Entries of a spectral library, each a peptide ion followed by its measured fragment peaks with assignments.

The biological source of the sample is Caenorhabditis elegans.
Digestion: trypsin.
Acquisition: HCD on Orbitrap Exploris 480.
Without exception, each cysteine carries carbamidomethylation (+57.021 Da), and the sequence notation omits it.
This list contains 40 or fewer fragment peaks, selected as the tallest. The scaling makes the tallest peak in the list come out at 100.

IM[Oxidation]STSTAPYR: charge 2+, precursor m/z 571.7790
129.102[17.2%]
166.060[9.9%]
169.133[7.0%]
175.119[18.3%] <y1>
180.101[66.1%]
180.119[5.7%]
197.128[11.1%] <b2-CH4SO>
244.099[5.7%]
251.149[22.9%]
255.144[35.2%]
261.125[28.2%] <b2>
272.171[12.6%]
342.176[22.2%]
348.158[5.9%] <b3>
359.196[6.6%]
418.206[7.6%] <y3-NH3>
435.234[13.3%] <y3>
449.211[6.0%] <b4>
505.741[7.4%]
506.270[7.4%] <y4>
514.744[13.5%]
515.247[14.4%] <y9++>
539.780[14.8%] <precursor-CH4SO++>
541.346[15.7%]
546.783[5.8%]
553.345[10.2%]
553.766[6.6%]
562.784[7.9%] <precursor-H2O++>
607.320[10.3%] <y5>
694.349[26.8%] <y6>
695.366[5.4%]
795.387[19.9%] <y7>
804.391[5.4%]
846.417[7.1%]
864.415[5.4%] <y8-H2O>
882.426[100.0%] <y8>
882.618[5.8%]
890.426[9.2%]
891.422[25.5%]
1029.475[5.5%] <y9>
Reliability: 0.99